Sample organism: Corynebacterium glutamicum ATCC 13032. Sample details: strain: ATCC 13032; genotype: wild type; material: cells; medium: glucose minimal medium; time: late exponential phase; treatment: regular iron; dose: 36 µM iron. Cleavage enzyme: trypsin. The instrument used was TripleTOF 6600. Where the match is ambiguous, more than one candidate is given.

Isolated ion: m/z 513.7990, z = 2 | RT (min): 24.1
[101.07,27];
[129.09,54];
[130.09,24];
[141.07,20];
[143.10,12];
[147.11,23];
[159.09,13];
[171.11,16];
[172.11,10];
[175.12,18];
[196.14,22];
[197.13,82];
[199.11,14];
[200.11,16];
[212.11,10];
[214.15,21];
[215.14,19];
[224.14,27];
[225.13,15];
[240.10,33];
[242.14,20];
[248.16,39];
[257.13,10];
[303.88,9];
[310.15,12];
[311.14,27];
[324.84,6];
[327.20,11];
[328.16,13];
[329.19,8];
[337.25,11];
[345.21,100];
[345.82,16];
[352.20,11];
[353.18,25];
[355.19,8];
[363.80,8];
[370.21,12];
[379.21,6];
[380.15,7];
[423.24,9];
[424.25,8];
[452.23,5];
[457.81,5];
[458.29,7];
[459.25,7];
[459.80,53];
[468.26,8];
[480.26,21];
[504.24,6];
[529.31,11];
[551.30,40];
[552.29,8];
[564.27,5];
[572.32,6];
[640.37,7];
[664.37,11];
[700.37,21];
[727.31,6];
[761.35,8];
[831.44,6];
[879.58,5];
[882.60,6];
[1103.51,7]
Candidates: {"QLQQALPTK": "firm"}
Mods: none; Elemental formula: C45H79N13O14; Precursor error: -3.4 ppm; Share of listed intensity explained: 37%; Backbone bonds with an ion: 5 of 8; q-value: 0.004; Species: Corynebacterium glutamicum; Observed mass: 1025.583 Da
Labelled peaks:
[101.07,27] "n/a";
[129.09,54] "n/a";
[130.09,24] "y1-NH3";
[141.07,20] "n/a";
[143.10,12] "n/a";
[147.11,23] "y1";
[159.09,13] "n/a";
[171.11,16] "n/a";
[172.11,10] "n/a";
[175.12,18] "n/a";
[196.14,22] "n/a";
[197.13,82] "n/a";
[199.11,14] "n/a";
[200.11,16] "n/a";
[212.11,10] "n/a";
[214.15,21] "a2";
[215.14,19] "n/a";
[224.14,27] "b2-H2O";
[225.13,15] "b2-NH3";
[240.10,33] "n/a";
[242.14,20] "n/a";
[248.16,39] "y2";
[257.13,10] "n/a";
[303.88,9] "n/a";
[310.15,12] "n/a";
[311.14,27] "n/a";
[324.84,6] "n/a";
[327.20,11] "y3-H2O";
[328.16,13] "internal QQA";
[329.19,8] "n/a";
[337.25,11] "n/a";
[345.21,100] "y3";
[345.82,16] "n/a";
[352.20,11] "b3-H2O";
[353.18,25] "b3-NH3";
[355.19,8] "n/a";
[363.80,8] "n/a";
[370.21,12] "b3";
[379.21,6] "n/a";
[380.15,7] "n/a";
[423.24,9] "n/a";
[424.25,8] "n/a";
[452.23,5] "n/a";
[457.81,5] "n/a";
[458.29,7] "y4";
[459.25,7] "n/a";
[459.80,53] "n/a";
[468.26,8] "n/a";
[480.26,21] "b4-H2O";
[504.24,6] "n/a";
[529.31,11] "n/a";
[551.30,40] "b5-H2O";
[552.29,8] "n/a";
[564.27,5] "n/a";
[572.32,6] "n/a";
[640.37,7] "y6-NH3";
[664.37,11] "b6-H2O";
[700.37,21] "n/a";
[727.31,6] "n/a";
[761.35,8] "n/a";
[831.44,6] "n/a";
[879.58,5] "n/a";
[882.60,6] "n/a";
[1103.51,7] "n/a"